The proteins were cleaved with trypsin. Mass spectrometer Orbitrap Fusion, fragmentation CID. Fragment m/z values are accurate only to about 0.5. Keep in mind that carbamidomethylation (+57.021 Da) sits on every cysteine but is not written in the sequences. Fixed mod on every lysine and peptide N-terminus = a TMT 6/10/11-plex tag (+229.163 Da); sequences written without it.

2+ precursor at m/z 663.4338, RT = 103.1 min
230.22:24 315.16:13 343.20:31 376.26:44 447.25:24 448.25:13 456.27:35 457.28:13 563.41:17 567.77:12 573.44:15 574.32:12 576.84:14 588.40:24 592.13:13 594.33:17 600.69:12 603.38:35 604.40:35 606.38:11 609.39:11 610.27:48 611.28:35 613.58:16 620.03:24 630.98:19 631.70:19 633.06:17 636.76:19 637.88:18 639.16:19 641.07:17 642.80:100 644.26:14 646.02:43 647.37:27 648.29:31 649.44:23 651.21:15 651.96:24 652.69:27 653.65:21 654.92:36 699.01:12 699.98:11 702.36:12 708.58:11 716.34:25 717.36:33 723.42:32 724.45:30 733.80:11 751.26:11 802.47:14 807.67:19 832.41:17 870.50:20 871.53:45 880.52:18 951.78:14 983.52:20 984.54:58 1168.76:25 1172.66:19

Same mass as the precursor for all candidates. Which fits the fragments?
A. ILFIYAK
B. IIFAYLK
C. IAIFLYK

It's A: ILFIYAK. Ion types: b and y; matched: 10 for A, 8 for B and 5 for C.

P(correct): 99%
Explained peaks:
- 315.16: a1
- 343.20: b1
- 376.26: y1
- 447.25: y2
- 456.27: b2
- 457.28: b2 isotope
- 603.38: b3
- 610.27: y3
- 654.92: precursor-H2O++
- 716.34: b4
- 723.42: y4
- 870.50: y5
- 983.52: y6